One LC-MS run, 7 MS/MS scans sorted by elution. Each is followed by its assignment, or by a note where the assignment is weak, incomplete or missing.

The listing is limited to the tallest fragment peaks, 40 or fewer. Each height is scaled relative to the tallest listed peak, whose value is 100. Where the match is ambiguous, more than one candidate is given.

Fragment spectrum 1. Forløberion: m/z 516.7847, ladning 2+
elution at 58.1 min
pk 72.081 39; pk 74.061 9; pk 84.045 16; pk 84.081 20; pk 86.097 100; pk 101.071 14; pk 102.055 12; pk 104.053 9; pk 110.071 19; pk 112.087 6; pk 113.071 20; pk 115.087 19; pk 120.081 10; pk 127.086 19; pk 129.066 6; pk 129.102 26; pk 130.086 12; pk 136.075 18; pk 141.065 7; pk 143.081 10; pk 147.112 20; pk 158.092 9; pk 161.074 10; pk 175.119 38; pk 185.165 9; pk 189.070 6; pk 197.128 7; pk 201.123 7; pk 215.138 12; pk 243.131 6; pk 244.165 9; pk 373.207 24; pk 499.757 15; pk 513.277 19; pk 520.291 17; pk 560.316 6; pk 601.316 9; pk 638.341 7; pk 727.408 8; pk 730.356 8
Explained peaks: no ion series assigned
Top hit: unknown

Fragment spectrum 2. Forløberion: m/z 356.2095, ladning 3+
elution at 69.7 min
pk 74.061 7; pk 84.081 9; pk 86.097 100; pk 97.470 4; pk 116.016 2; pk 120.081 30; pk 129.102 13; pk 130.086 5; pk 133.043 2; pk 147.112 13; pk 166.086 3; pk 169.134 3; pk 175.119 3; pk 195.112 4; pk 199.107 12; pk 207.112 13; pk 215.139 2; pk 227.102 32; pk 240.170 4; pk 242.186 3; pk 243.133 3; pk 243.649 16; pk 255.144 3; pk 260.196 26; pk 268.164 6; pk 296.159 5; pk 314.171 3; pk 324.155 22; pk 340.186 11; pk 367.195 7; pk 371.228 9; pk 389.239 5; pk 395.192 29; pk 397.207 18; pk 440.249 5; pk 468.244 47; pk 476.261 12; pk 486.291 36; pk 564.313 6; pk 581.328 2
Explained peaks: no ion series assigned
Top hit: not identified

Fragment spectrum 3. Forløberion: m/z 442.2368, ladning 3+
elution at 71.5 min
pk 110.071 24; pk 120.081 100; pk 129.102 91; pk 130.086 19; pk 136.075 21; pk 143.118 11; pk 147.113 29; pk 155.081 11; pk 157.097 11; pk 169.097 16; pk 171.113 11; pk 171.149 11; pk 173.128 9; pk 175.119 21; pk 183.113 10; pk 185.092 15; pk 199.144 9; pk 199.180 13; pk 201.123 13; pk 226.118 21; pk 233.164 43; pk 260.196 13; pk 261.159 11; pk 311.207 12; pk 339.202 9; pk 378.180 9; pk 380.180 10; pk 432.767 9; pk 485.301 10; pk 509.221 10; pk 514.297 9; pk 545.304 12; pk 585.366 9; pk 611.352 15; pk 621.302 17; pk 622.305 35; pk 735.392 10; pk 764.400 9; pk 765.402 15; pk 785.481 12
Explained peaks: no ion series assigned
Top hit: none found

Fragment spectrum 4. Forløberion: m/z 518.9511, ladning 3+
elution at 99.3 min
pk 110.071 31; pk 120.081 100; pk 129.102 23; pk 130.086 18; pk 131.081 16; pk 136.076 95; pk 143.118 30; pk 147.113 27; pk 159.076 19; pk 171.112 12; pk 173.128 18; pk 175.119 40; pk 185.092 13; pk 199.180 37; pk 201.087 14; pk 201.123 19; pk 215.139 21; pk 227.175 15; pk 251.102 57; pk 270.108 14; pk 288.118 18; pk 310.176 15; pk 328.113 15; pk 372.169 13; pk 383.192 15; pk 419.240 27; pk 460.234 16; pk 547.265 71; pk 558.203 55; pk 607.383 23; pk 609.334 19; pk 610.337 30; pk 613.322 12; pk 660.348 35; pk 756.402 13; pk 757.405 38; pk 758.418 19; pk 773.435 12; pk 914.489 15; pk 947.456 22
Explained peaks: no ion series assigned
Top hit: unidentified

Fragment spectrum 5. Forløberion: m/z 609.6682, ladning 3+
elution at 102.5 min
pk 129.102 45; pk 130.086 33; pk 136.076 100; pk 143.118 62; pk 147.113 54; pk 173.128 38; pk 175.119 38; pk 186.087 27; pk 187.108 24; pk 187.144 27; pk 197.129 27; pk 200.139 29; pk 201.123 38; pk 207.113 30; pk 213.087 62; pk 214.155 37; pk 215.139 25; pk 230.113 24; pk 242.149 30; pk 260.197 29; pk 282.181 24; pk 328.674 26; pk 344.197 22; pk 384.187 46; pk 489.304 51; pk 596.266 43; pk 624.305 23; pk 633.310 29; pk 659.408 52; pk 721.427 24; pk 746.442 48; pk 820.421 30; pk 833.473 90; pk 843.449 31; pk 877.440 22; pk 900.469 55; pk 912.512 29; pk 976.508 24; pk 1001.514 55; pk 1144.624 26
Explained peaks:
- y_1, 147.113
- y_2, 260.197
- y_4, 489.304
- y_6, 659.408
- y_7, 746.442
- y_8, 833.473
- y_11, 1144.624
- b_2, 187.108
- y_1-H2O, 129.102
- y_1-NH3, 130.086
- b_3-H2O, 282.181
- b_9-H2O, 877.440
- b_10-H2O, 976.508
- int. PTAN, 384.187
- int. PTANPD, 596.266
Top hit: VSLPTANPDVSSGITQIK (0.90)

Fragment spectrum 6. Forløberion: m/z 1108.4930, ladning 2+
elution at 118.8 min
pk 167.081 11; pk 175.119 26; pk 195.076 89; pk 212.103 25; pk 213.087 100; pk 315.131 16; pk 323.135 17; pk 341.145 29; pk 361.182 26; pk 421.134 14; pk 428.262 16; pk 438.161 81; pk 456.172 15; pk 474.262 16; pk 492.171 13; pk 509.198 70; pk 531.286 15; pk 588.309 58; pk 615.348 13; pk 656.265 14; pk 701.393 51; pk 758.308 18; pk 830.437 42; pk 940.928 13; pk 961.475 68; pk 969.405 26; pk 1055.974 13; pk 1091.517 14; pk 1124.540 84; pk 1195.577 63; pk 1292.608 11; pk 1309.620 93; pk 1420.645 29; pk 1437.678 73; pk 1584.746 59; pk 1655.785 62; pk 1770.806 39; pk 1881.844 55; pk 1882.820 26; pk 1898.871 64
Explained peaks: no ion series assigned
Top hit: no reliable match

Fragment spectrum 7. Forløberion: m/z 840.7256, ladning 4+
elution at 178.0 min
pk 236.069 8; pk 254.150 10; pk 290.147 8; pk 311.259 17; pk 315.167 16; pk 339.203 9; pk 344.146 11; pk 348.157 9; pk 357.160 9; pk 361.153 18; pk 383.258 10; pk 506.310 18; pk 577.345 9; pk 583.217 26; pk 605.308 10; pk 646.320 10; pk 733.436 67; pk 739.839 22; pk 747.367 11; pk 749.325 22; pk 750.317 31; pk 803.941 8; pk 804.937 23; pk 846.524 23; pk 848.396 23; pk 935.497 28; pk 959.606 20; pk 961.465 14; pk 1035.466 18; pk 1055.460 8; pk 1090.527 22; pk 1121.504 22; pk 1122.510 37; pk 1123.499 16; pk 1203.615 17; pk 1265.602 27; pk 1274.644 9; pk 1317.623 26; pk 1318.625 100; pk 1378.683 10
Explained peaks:
- y_4, 506.310
- y_5, 577.345
- y_7, 733.436
- y_8, 846.524
- y_9, 959.606
- b_9, 1055.460
- b_11, 1265.602
- b_12, 1378.683
Top hit: GPWPC(+57.02)ENLTPLLVAGGVAVATIALILGVAFLAR (0.90)
Further peaks fit a co-eluting peptide: SLC(+57.02)PVSWVSAWDDR (2+, m/z 839.39): y_2 290.147, b_3 361.153, y_6 749.325, y_7 848.396, y_9 1121.504, y_11 1317.623

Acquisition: The biological source of the sample is Mus musculus. The sample: genotype: wild type. The digest was prepared with trypsin. For these measurements the instrument was Q Exactive Plus and fragmentation was done by HCD.